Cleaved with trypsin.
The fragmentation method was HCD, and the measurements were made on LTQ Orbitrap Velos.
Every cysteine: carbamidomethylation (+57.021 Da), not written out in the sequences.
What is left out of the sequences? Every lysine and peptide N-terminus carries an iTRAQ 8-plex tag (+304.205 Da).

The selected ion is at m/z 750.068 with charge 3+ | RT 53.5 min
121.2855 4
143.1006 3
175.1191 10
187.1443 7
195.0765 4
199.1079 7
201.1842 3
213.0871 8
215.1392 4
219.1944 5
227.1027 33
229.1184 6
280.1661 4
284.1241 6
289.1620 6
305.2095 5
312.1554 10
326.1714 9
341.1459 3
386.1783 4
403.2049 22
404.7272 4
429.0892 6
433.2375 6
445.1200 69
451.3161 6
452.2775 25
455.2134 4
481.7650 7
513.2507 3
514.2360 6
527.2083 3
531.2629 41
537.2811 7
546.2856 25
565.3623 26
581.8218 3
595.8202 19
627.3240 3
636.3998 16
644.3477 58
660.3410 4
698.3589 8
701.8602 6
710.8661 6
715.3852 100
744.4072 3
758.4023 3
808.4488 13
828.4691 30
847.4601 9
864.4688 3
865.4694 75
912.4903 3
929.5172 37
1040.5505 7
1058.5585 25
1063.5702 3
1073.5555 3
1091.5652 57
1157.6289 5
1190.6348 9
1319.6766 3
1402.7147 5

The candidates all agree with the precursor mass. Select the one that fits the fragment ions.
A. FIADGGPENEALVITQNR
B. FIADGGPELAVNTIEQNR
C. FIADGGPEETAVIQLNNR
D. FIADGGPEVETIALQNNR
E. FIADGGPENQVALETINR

FIADGGPEVETIALQNNR, choice D.

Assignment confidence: 99%
Annotated peaks: 715.3852 is y(6), 865.4694 is b(6), 644.3477 is y(5), 1091.5652 is b(8), 531.2629 is y(4), 929.5172 is y(8), 227.1027 is int PE, 828.4691 is y(7), 565.3623 is b(2), 1058.5585 is y(9), 452.2775 is b(1), 403.2049 is y(3), 636.3998 is b(3), 808.4488 is b(5), 175.1191 is y(1), 1190.6348 is b(9), 326.1714 is int PEV, 847.4601 is b(6)-H2O, 698.3589 is y(6)-NH3, 1040.5505 is y(9)-H2O, 187.1443 is int TI-CO, 199.1079 is int PE-CO, 229.1184 is int EV, 514.2360 is y(4)-NH3, 284.1241 is int GPE, 289.1620 is y(2), 1157.6289 is y(10), 305.2095 is intact tag, 1402.7147 is b(11)-H2O, 386.1783 is y(3)-NH3, 455.2134 is int PEVE, 215.1392 is int TI, 627.3240 is y(5)-NH3, 513.2507 is y(4)-H2O, 341.1459 is int GGPE, 1319.6766 is b(10), 912.4903 is y(8)-NH3, 1063.5702 is a(8), 1073.5555 is b(8)-H2O